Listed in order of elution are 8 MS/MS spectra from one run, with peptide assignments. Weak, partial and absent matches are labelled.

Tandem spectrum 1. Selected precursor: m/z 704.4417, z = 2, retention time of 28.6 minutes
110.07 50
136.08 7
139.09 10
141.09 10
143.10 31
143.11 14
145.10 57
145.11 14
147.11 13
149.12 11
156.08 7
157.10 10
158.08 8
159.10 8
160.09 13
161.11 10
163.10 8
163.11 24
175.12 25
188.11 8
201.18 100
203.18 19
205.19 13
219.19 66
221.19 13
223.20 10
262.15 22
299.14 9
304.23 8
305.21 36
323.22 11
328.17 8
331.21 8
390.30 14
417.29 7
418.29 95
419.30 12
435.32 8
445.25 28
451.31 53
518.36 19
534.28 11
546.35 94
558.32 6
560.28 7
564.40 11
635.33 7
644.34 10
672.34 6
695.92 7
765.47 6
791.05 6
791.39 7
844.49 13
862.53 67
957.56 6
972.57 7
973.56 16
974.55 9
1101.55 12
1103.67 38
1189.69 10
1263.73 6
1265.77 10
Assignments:
451.31 y1
564.40 y2
765.47 y4
862.53 y5
418.29 b1
546.35 b2
957.56 b6
972.57 y6-H2O
973.56 y6-NH3
390.30 a1
518.36 a2
695.92 prec-NH3(2+)
299.14 int PSN
305.21 intact tag
Suggested sequence: (itraq8)-LQPSNIK(itraq8)
Certainty: 0.70
Alternative assignments: (itraq8)-IQPSNLK(itraq8), 0.25
These differ only by I and L, which have the same mass.

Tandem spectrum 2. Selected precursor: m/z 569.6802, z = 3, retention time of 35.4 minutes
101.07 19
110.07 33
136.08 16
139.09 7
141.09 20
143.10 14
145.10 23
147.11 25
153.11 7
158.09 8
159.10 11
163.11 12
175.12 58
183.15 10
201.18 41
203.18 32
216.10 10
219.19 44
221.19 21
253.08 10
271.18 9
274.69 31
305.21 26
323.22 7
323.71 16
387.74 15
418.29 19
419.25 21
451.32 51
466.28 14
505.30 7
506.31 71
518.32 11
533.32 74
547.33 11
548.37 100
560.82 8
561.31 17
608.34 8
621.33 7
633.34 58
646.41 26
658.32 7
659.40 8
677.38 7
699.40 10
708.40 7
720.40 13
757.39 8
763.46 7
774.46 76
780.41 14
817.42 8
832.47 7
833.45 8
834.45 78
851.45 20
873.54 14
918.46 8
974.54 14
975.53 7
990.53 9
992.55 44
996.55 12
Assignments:
451.32 y1
548.37 y2
274.69 y2(2+)
763.46 y4
418.29 b1
533.32 b2
646.41 b3
774.46 b4
873.54 b5
659.40 y3-NH3
101.07 Q immonium
Suggested sequence: (itraq8)-LDIQVASQPK(itraq8)
Certainty: 0.99
Alternative assignments: nothing close
Bonds covered: 8 of 9; Organism: Penaeus vannamei

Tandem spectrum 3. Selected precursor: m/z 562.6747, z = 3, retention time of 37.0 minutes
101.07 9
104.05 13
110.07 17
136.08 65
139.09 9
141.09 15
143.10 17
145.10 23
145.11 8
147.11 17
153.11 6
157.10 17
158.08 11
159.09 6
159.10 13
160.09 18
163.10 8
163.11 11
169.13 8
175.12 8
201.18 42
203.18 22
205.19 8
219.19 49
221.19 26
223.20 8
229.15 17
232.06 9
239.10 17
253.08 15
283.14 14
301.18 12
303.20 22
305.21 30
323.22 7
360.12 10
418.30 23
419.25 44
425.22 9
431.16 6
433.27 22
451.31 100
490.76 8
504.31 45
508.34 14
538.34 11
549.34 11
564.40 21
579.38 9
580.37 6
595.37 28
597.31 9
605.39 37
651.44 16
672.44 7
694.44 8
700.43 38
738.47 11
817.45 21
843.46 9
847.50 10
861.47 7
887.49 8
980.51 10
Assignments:
451.31 y1
564.40 y2
651.44 y3
738.47 y4
433.27 b1
504.31 b2
700.43 b4
847.50 b5
672.44 a4
101.07 Q immonium
Suggested sequence: (itraq8)-QAPVFTSSLK(itraq8)
Certainty: 0.99
Alternative assignments: nothing close
Bonds covered: 8 of 9; Organism: Penaeus vannamei

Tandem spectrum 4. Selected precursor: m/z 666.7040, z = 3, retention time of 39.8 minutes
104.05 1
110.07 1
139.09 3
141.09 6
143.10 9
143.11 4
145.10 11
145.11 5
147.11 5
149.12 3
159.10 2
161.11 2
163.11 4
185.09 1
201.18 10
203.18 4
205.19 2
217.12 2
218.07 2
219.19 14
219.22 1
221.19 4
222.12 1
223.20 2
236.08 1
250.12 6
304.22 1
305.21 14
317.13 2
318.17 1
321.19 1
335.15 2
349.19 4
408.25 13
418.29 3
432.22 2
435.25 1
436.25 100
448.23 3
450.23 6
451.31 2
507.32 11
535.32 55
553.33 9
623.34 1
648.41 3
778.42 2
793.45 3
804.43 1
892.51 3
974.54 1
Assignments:
451.31 y1
778.42 y4
623.34 b3
793.45 b5
892.51 b6
974.54 b7-NH3
305.21 intact tag
Suggested sequence: (itraq8)-GNFIGVVTQPDDK(itraq8)
Certainty: 0.90
Alternative assignments: nothing close
Bonds covered: 5 of 12; Organism: Penaeus vannamei

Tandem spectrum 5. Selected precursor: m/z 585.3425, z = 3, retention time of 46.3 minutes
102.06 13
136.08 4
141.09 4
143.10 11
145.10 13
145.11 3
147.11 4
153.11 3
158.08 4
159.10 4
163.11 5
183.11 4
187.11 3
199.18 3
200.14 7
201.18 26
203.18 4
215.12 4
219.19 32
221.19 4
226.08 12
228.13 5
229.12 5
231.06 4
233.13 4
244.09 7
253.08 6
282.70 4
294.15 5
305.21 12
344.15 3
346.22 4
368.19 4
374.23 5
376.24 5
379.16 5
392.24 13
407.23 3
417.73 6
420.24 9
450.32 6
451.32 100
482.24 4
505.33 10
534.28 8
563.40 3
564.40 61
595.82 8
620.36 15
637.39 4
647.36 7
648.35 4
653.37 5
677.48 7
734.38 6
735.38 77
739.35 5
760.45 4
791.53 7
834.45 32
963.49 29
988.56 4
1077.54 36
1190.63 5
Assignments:
451.32 y1
564.40 y2
282.70 y2(2+)
791.53 y4
392.24 b1
505.33 b2
620.36 b3
735.38 b4
834.45 b5
963.49 b6
1077.54 b7
1190.63 b8
200.14 int NL-CO
226.08 int EN-H2O
228.13 int NL
229.12 int ID
231.06 int DD
244.09 int EN
344.15 int IDD
102.06 E immonium
305.21 intact tag
Suggested sequence: (itraq8)-SIDDVENLIK(itraq8)
Certainty: 0.99
Alternative assignments: nothing close
Bonds covered: 9 of 9; Organism: Penaeus vannamei

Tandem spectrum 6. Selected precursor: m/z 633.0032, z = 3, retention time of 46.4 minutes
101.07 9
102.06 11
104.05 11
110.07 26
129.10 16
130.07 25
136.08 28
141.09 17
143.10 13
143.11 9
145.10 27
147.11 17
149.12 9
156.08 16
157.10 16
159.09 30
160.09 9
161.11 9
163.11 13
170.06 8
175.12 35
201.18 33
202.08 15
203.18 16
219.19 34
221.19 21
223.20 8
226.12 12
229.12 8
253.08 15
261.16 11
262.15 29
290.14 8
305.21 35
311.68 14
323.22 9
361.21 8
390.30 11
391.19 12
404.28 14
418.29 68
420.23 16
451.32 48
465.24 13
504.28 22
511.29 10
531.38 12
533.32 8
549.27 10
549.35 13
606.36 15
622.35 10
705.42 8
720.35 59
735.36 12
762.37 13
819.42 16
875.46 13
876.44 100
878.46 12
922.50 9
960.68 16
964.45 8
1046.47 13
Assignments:
175.12 y1
262.15 y2
391.19 y3
504.28 y4
720.35 y6
819.42 y7
876.44 y8
418.29 b1
922.50 b6
390.30 a1
102.06 E immonium
104.05 M immonium
Suggested sequence: (itraq8)-LM(ox)GVSNVGVSEIESR
Certainty: 0.99
Alternative assignments: nothing close
Bonds covered: 9 of 14; Organism: Penaeus vannamei

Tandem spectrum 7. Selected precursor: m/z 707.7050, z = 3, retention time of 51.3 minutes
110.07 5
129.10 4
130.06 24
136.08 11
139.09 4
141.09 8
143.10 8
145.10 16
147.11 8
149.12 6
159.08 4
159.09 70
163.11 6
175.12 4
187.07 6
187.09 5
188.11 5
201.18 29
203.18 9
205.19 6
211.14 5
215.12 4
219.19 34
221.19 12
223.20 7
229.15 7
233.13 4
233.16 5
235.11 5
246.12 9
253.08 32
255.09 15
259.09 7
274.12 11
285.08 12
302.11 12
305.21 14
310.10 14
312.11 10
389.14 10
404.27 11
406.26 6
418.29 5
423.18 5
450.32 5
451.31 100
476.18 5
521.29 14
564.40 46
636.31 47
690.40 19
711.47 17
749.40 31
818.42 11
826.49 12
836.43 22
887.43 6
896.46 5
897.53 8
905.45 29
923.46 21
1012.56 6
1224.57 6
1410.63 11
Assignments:
451.31 y1
564.40 y2
711.47 y3
826.49 y4
897.53 y5
1012.56 y6
406.26 b1
521.29 b2
636.31 b3
749.40 b4
836.43 b5
923.46 b6
1224.57 b8
1410.63 b10
818.42 b5-H2O
905.45 b6-H2O
159.08 int DA-CO
187.07 int DA
246.12 int SW-CO
274.12 int SW
302.11 int WD
389.14 int SWD
476.18 int SSWD
159.09 W immonium
Suggested sequence: (itraq8)-TDDISSWDADFLK(itraq8)
Certainty: 0.99
Alternative assignments: nothing close
Bonds covered: 12 of 12; Organism: Penaeus vannamei

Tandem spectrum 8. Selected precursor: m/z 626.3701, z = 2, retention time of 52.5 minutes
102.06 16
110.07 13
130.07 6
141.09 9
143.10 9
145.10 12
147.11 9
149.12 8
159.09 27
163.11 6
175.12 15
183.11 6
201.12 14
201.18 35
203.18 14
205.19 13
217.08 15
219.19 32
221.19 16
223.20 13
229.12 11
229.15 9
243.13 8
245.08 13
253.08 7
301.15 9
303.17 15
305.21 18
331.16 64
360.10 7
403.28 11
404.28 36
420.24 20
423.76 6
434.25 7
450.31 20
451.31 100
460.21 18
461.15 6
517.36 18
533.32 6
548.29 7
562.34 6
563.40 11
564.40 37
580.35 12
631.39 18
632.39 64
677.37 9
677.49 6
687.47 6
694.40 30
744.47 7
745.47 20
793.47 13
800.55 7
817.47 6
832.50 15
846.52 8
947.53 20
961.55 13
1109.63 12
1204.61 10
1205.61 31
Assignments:
175.12 y1
832.50 y7
420.24 b1
533.32 b2
817.47 b5
305.21 intact tag
Suggested sequence: (itraq8)-DLIGNLFR
Certainty: 0.90
Alternative assignments: nothing close
Bonds covered: 4 of 7; Organism: Penaeus vannamei

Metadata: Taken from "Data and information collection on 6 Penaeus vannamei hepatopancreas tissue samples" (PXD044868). Species: Penaeus vannamei. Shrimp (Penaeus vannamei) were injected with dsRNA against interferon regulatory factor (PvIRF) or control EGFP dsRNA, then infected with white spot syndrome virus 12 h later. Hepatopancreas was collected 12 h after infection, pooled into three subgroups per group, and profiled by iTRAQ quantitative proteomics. Experimental condition: material: hepatopancreas; treatment: white spot syndrome virus infection; time: 12 h post infection. For digestion, trypsin was used. MS used: Q Exactive HF.